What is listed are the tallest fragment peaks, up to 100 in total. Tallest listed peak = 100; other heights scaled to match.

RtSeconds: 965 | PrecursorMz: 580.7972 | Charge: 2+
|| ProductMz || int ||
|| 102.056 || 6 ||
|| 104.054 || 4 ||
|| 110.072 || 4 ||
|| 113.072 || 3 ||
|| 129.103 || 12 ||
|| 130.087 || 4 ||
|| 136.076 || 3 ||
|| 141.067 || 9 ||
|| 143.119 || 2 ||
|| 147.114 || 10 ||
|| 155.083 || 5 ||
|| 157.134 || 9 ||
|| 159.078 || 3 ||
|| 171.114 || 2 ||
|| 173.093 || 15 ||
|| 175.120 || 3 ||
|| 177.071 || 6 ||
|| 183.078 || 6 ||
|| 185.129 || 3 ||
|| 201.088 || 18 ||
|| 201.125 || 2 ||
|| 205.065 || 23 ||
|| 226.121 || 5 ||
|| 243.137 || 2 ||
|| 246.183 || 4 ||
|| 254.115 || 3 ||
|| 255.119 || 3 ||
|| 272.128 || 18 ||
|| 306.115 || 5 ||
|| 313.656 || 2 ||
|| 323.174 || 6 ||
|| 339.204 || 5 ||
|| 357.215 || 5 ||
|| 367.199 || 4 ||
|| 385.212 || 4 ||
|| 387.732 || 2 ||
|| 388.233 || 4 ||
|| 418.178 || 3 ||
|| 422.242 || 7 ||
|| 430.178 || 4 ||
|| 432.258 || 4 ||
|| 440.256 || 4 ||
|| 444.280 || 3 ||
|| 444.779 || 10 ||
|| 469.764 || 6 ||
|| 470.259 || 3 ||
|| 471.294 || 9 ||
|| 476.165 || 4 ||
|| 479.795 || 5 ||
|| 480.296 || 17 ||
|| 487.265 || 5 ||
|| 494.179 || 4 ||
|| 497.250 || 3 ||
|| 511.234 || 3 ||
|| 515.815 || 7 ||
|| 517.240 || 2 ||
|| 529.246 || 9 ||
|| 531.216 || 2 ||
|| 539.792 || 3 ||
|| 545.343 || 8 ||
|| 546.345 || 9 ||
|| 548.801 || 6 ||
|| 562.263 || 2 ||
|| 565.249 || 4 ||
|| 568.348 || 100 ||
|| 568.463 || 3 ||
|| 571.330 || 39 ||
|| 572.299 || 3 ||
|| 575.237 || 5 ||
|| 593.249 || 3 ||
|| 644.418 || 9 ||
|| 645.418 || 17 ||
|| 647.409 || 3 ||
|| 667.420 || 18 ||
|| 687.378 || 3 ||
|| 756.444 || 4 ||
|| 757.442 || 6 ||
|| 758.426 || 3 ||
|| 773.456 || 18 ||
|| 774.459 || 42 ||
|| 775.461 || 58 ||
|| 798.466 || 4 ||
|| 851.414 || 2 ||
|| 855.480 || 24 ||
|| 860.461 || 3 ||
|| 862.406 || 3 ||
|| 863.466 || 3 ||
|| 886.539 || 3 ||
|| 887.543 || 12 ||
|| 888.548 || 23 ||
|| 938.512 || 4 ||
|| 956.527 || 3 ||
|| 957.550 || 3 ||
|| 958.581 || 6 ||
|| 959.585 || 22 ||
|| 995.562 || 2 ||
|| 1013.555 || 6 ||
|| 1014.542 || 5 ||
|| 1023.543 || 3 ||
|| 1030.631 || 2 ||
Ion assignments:
147.114 y1 +K
246.183 y2 +V
471.294 y4 +PQ
568.348 y5 +P
667.420 y6 +V
798.466 y7 +M
855.480 y8 +G
956.527 y9 +T
1013.555 y10 +G
205.065 b2 +M[Oxidation]G
306.115 b3 +T
494.179 b5 +GM
593.249 b6 +V
129.103 y1-H2O
130.087 y1-NH3
357.215 y3-NH3
938.512 y9-H2O
469.764 y9-H2O²⁺
470.259 y9-NH3²⁺
995.562 y10-H2O
141.067 b2-CH4SO
430.178 b5-CH4SO
476.165 b5-H2O
529.246 b6-CH4SO
575.237 b6-H2O
851.414 b9-CH4SO
177.071 a2
565.249 a6
548.801 precursor-CH4SO²⁺
323.174 int PPQ
422.242 int VPPQ
104.054 immonium M
Peptide call: M[Oxidation]GTGMVPPQVK (almost certain, 99%)
Elemental formula: C49H85N13O15S2
Calculated monoisotopic mass: 1159.5730 Da
Source protein: Acetyl-CoA synthetase (SAMN02745219_02866, A0A1M6KFQ1)
Observed mass: 1159.580 Da
Likely also present: EAAIEVIREK/2 at m/z 579.33, with b2 201.088, b3 272.128, b4 385.212, y3 432.258, y4 545.343, y5 644.418, y6 773.456, y7 886.539

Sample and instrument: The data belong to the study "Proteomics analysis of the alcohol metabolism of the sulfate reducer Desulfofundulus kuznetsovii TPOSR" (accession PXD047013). Species of origin: Desulfofundulus sp. TPOSR. The sample: strain: TPOSR (DSM 110707); genome: GCF_011393055.1; material: cells; treatment: methanol (20 mM) as electron donor; time: mid-exponential phase. Proteolysis: trypsin. How were the spectra acquired? On Orbitrap Exploris 480, using HCD.